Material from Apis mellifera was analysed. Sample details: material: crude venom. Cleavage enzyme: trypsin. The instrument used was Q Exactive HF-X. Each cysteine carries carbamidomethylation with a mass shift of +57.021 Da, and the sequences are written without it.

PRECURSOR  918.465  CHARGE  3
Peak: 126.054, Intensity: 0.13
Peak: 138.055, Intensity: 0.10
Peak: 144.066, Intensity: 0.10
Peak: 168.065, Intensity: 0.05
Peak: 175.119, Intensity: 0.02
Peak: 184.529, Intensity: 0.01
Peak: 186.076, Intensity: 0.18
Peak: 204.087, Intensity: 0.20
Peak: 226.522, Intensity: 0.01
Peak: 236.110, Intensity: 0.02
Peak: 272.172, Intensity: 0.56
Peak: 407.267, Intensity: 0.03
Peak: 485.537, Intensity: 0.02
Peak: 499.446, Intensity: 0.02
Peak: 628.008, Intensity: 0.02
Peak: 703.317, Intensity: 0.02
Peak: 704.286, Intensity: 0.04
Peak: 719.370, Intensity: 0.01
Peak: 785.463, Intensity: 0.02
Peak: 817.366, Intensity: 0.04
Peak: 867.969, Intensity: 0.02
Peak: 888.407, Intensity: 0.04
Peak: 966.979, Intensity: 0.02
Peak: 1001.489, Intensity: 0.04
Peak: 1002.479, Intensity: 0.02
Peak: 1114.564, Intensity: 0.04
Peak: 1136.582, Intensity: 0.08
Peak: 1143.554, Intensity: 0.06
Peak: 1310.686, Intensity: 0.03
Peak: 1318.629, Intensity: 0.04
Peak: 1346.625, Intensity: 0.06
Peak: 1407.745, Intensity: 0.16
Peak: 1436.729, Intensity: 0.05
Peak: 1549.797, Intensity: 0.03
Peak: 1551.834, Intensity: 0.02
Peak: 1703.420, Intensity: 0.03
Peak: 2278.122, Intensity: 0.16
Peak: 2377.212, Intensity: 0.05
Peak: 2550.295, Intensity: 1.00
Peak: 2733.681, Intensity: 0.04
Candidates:
- FGQTQRPDNVPPVIIALDSDDPR and O-linked sugar of composition HexNAc1 (+203.079 Da), position not fixed by the fragments	0.90
Interpreted peaks: HexNAc fragment 138.055; HexNAc fragment 144.066; HexNAc-2H2O 168.065; y1 175.119; HexNAc-H2O 186.076; HexNAc 204.087; y2 272.172; internal PPVI 407.267; y6 704.286; y7 817.366; y8 888.407; y9 1001.489; y10 1114.564; b10 1143.554; y12 1310.686; y13 1407.745; b13 1436.729; b14 1549.797; Y0 2550.295